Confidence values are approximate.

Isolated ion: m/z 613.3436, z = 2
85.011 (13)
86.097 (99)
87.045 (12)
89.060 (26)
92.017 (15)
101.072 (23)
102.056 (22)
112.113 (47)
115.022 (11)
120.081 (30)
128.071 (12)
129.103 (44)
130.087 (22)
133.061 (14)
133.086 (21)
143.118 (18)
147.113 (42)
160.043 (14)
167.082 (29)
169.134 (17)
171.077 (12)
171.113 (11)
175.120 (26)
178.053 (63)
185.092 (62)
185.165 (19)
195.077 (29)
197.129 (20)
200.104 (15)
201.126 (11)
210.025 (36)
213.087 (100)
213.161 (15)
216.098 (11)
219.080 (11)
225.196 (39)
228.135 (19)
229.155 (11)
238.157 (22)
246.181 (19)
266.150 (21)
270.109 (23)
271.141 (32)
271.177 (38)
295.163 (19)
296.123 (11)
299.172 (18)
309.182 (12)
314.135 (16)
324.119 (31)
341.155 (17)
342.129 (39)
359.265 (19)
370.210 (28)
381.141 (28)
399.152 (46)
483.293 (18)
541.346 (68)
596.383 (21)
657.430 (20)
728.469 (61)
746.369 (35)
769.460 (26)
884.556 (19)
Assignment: (+26.02)-EGEGVAAQVLVK
Match confidence: 85%
PTMs: an acetaldehyde adduct on the N-terminus | Monoisotopic mass: 1224.6714 Da | Bonds covered: 8 of 11 | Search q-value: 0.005 | Organism: Mycolicibacterium smegmatis | Stretches of unproven order: E1-G2, A7-V9
What each peak is:
85.011 (13) n/a
86.097 (99) L/I immonium
87.045 (12) n/a
89.060 (26) n/a
92.017 (15) n/a
101.072 (23) Q immonium
102.056 (22) E immonium
112.113 (47) n/a
115.022 (11) n/a
120.081 (30) n/a
128.071 (12) a1
129.103 (44) y1-18
130.087 (22) y1-17
133.061 (14) n/a
133.086 (21) n/a
143.118 (18) n/a
147.113 (42) y1
160.043 (14) n/a
167.082 (29) n/a
169.134 (17) n/a
171.077 (12) n/a
171.113 (11) n/a
175.120 (26) n/a
178.053 (63) n/a
185.092 (62) a2
185.165 (19) n/a
195.077 (29) b2-18
197.129 (20) n/a
200.104 (15) n/a
201.126 (11) n/a
210.025 (36) n/a
213.087 (100) b2
213.161 (15) n/a
216.098 (11) n/a
219.080 (11) n/a
225.196 (39) n/a
228.135 (19) int GVA
229.155 (11) y2-17
238.157 (22) n/a
246.181 (19) y2
266.150 (21) n/a
270.109 (23) n/a
271.141 (32) int AAQ
271.177 (38) n/a
295.163 (19) n/a
296.123 (11) n/a
299.172 (18) int AQV
309.182 (12) n/a
314.135 (16) a3
324.119 (31) b3-18
341.155 (17) n/a
342.129 (39) b3
359.265 (19) y3
370.210 (28) int VAAQ
381.141 (28) b4-18
399.152 (46) b4
483.293 (18) n/a
541.346 (68) n/a
596.383 (21) n/a
657.430 (20) y6
728.469 (61) y7
746.369 (35) n/a
769.460 (26) n/a
884.556 (19) y9

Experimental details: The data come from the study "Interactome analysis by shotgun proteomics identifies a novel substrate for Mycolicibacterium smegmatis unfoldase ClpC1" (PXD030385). The sample was obtained from Mycolicibacterium smegmatis MC2 155. Recorded for this sample: strain: MC2155; treatment: anti-FLAG co-immunoprecipitation. Proteins were proteolysed with trypsin. Mass spectrometer used: Q Exactive.